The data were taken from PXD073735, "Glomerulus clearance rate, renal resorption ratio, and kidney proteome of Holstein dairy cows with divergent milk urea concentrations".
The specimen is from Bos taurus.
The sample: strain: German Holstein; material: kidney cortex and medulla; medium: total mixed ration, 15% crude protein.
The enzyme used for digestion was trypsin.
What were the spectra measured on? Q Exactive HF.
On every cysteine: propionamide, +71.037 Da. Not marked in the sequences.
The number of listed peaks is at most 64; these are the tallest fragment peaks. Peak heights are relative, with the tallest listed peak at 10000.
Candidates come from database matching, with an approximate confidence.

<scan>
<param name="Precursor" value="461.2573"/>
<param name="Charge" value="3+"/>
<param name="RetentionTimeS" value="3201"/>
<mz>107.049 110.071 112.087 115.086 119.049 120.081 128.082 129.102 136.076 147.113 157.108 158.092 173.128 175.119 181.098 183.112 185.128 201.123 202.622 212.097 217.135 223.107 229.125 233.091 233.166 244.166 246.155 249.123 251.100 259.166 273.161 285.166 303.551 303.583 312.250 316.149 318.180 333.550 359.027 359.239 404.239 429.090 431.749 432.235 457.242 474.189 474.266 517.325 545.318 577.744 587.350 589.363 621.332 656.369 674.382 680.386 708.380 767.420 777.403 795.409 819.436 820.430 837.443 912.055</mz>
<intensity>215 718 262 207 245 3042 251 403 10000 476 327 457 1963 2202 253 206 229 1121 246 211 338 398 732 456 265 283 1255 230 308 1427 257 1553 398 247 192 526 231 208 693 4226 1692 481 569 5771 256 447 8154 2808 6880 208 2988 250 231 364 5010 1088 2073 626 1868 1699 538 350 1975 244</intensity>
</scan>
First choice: RQFIYSLDLAR - 0.99
Precursor mass error: -0.9 ppm
Backbone bonds with an ion: 9 of 10
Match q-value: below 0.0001
Protein's organism: Bos taurus
Neutral mass: 1380.750 Da
Residues the ladder does not order: R1-Q2
Ions assigned: y1 +R at 175.119, y2 +A at 246.155, y3 +L at 359.239, y4 +D at 474.266, y5 +L at 587.350, y6 +S at 674.382, y7 +Y at 837.443, b2 +RQ at 285.166, b3 +F at 432.235, b4 +I at 545.318, b4^2 at 273.161, b5 +Y at 708.380, b6 +S at 795.409, y1-18 at 157.108, y1-17 at 158.092, y4-17 at 457.242, y6-18 at 656.369, y7-18 at 819.436, b6-18 at 777.403, a3 at 404.239, a4 at 517.325, a5 at 680.386, a6 at 767.420, internal SL-28 at 173.128, internal SL-18 at 183.112, internal LA at 185.128, internal SL at 201.123, internal YS-28 at 223.107, internal YS-18 at 233.091, internal YS at 251.100, internal SLD at 316.149, Imm-R-17 at 112.087, Imm-F at 120.081, Imm-Y at 136.076